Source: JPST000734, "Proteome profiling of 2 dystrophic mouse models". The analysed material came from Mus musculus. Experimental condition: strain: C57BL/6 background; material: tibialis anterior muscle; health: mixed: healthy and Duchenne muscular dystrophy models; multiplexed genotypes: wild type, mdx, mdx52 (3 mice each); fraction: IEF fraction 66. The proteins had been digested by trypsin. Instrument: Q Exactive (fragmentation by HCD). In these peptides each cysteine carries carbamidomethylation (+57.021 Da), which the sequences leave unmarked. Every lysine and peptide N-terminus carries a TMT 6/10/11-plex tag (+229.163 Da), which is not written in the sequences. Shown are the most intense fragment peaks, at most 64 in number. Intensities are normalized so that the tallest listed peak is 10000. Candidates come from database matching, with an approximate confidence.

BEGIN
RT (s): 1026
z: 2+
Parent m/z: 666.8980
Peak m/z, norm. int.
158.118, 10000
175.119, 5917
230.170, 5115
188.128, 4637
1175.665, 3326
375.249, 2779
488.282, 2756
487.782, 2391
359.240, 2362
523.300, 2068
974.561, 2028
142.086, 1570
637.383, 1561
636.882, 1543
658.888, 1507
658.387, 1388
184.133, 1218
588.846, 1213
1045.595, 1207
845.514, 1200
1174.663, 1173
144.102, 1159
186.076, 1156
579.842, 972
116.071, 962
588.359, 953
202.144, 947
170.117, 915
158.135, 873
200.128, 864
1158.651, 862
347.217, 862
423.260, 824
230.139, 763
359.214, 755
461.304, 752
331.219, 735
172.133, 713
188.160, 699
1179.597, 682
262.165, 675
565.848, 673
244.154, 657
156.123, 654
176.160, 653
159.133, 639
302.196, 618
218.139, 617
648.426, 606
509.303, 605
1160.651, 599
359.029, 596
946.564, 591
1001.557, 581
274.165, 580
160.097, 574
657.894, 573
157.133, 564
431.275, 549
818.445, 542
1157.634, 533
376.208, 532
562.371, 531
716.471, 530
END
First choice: EKEEAIR
Estimated confidence: 0.95
Elemental formula: C52[13C]8H103N13[15N]2O18
Theoretical neutral mass: 1331.7815 Da
Share of listed intensity explained: 37%
Backbone bonds with an ion: 6 of 6
Protein's organism: Mus musculus
Measured neutral mass: 1331.781 Da
Peak identities: 175.12 is y1 | 359.24 is y3 | 488.28 is y4 | 359.21 is b1 | 716.47 is b2 | 845.51 is b3 | 974.56 is b4 | 487.78 is b4 2+ | 1045.60 is b5 | 523.30 is b5 2+ | 579.84 is b6 2+ | 331.22 is a1 | 946.56 is a4 | 657.89 is precursor-H2O 2+ | 658.39 is precursor-NH3 2+ | 230.17 is cleaved tag | 658.89 is precursor-NH3 2+ isotope